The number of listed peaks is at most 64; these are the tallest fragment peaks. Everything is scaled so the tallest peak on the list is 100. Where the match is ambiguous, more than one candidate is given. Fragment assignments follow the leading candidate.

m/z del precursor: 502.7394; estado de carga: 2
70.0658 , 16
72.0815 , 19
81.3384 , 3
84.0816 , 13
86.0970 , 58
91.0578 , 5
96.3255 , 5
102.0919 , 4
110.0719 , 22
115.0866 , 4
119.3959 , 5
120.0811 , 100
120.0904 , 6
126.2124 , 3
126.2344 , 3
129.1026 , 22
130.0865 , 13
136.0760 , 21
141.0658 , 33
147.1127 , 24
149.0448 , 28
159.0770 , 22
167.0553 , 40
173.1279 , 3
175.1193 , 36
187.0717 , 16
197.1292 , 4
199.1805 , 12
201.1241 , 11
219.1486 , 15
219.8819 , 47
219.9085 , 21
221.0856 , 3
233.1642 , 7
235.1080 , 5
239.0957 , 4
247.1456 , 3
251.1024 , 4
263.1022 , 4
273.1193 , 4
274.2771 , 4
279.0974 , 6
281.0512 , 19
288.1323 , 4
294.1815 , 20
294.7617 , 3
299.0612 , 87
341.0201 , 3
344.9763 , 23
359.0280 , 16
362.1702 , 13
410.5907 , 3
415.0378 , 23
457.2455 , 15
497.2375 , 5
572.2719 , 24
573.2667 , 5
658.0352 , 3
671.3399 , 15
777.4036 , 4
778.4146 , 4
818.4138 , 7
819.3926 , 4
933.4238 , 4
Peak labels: 147.1127 -> y1 +K | 294.1815 -> y2 +F | 457.2455 -> y3 +Y | 572.2719 -> y4 +D | 671.3399 -> y5 +V | 818.4138 -> y6 +F | 187.0717 -> b2 +AD | 129.1026 -> y1-H2O | 130.0865 -> y1-NH3 | 159.0770 -> a2 | 362.1702 -> int. DFV | 72.0815 -> imm V | 84.0816 -> imm K-NH3 | 120.0811 -> imm F | 136.0760 -> imm Y
Candidate peptides:
1. ADFVDYFK (near certain, 99%)
PTMs: none; Formula: C49H65N9O14; Theoretical neutral mass: 1003.4651 Da; Precursor mass error: -0.8 ppm; Matched intensity: 35%; Backbone bonds with an ion: 6 of 7; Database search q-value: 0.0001; Taxon: Drosophila melanogaster; Residues the ladder does not order: A1-D2

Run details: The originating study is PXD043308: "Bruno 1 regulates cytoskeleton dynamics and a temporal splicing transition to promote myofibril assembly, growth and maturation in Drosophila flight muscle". The sample was sourced from Drosophila melanogaster. Sample details: material: flight muscle. Peptides were produced with trypsin as the protease. The instrument in this experiment was Q Exactive HF; ions were fragmented by HCD.